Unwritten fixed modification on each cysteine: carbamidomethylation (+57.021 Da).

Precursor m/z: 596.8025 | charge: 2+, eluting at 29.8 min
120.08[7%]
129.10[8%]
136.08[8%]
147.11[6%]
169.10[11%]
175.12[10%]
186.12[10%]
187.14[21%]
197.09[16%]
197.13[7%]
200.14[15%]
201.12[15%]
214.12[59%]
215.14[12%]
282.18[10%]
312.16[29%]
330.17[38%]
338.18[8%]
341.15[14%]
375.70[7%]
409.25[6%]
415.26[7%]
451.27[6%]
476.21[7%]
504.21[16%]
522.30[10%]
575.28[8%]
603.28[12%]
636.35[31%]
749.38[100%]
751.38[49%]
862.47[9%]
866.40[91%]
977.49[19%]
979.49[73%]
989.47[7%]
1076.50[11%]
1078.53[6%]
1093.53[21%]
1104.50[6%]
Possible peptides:
1. VNIDDNALYR | 99%
Mods: none
Calculated monoisotopic mass: 1191.5884 Da
Intensity explained: 50%
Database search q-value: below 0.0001
Protein: Succinate--CoA ligase [ADP-forming] subunit beta (sucC, A5FHX8)
Position in protein: 225-234
Species: Flavobacterium johnsoniae
Precursor neutral mass: 1191.590 Da
Residues the ladder does not order: none
Annotated peaks:
ion	m/z
Imm-Y	136.08
y1	175.12
a2	186.12
b2-NH3	197.09
b2	214.12
y2	338.18
y3	451.27
y4	522.30
y5	636.35
y6	751.38
y7	866.40
y8	979.49
y9-NH3	1076.50
y9	1093.53
Probably co-isolated: LTDIPAGDYVK, charge 2, m/z 596.32; its peaks: y1 147.11, b2 215.14, b3 330.17, y3 409.25, y7 749.38, y8 862.47, y9 977.49

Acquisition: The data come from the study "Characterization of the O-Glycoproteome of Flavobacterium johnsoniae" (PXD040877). The sample was sourced from Flavobacterium johnsoniae UW101. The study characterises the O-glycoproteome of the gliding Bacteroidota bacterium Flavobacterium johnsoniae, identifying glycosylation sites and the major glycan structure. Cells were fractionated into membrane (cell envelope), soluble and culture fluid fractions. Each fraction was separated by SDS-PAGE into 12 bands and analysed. Proteins were cut into peptides with trypsin. Acquisition was done on Orbitrap Fusion Lumos.